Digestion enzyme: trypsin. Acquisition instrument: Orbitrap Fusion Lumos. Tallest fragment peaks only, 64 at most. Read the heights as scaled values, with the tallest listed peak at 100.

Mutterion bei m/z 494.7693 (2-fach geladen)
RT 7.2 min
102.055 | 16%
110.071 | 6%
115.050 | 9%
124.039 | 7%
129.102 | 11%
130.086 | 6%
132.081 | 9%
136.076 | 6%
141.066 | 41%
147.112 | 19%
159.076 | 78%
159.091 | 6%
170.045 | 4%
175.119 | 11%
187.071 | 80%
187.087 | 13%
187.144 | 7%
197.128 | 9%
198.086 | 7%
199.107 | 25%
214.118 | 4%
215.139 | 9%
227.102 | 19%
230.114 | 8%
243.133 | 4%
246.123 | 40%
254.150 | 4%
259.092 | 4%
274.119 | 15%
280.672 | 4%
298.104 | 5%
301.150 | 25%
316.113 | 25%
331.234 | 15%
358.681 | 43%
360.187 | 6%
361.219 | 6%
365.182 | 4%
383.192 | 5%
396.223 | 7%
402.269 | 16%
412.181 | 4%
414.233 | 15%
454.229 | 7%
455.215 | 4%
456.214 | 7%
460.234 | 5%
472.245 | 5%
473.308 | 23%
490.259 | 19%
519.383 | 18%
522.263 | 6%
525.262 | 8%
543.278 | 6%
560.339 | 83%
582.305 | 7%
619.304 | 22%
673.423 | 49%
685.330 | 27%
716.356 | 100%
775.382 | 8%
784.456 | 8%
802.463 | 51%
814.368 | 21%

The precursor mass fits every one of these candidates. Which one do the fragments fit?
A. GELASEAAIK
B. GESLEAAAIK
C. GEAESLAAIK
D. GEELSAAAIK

Answer: D
Matched b and y fragment ions: 5 for A, 6 for B, 5 for C and 10 for D.

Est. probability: 99%
Identified fragments: 560.34 is y(6), 187.07 is b(2), 159.08 is a(2), 802.46 is y(8), 673.42 is y(7), 301.15 is internal-SAAA, 316.11 is b(3), 473.31 is y(5), 147.11 is y(1), 402.27 is y(4), 102.06 is imm. E, 331.23 is y(3), 129.10 is y(1)-H2O, 215.14 is internal-EL-CO, 230.11 is internal-SAA, 784.46 is y(8)-H2O, 130.09 is y(1)-NH3, 298.10 is b(3)-H2O, 243.13 is internal-EL, 280.67 is y(6)++, 214.12 is internal-AAA, 259.09 is internal-EE